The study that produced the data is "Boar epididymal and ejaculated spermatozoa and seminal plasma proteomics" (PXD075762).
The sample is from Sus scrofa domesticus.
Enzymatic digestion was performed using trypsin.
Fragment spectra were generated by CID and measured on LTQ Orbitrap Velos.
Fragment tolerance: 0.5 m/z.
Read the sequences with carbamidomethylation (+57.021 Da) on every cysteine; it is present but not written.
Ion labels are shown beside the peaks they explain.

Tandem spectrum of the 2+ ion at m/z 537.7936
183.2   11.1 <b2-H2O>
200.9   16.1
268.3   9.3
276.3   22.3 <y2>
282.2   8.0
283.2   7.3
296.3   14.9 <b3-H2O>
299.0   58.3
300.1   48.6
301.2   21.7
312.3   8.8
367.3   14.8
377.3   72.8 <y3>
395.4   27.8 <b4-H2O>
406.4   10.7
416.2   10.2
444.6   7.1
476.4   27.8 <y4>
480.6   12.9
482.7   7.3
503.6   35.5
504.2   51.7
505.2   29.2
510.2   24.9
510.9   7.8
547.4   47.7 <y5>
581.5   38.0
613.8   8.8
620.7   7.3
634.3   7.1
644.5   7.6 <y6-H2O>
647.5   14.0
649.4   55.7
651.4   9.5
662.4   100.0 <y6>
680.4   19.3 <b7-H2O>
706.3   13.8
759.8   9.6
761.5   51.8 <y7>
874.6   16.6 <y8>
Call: EAIVDAVTTR (prob. 0.99)
Mods: none
Formula: C45H79N13O17
Calculated mass: 1073.5717 Da
Matched intensity: 43%
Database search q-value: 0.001
Order not fixed by the main ion series: E1-A2, T9-R10